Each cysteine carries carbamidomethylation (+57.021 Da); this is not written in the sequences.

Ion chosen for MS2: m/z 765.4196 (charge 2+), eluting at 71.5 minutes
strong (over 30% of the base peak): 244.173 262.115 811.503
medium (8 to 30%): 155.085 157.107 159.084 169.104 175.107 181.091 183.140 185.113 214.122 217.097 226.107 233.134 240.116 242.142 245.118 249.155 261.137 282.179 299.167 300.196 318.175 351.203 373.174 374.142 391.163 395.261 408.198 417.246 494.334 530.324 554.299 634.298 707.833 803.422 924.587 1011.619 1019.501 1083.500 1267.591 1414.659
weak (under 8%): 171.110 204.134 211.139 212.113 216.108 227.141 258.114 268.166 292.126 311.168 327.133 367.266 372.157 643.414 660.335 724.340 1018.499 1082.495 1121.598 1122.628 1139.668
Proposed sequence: FNEQSIPALLVGNK (firm)
Modified residues: none
Mass error: -0.2 ppm
Cleavages seen: 9 of 13
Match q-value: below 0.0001
Ion assignments: b2 at 262.115, int. IPA at 282.179, y3 at 318.175, b3-NH3 at 374.142, b3 at 391.163, y4 at 417.246, int. PALLV at 494.334, y5 at 530.324, y6 at 643.414, y8 at 811.503, y9 at 924.587, y10 at 1011.619, y11 at 1139.668

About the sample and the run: The sample was obtained from Entamoeba histolytica HM-1:IMSS. Recorded for this sample: strain: HM-1:IMSS; material: trophozoites; genotype: empty vector (pEhEx-HA mock); treatment: DSP crosslinking; medium: BIS medium; extract: anti-HA co-immunoprecipitation eluate. Cleaved with trypsin. Instrument of acquisition: Orbitrap Fusion Lumos.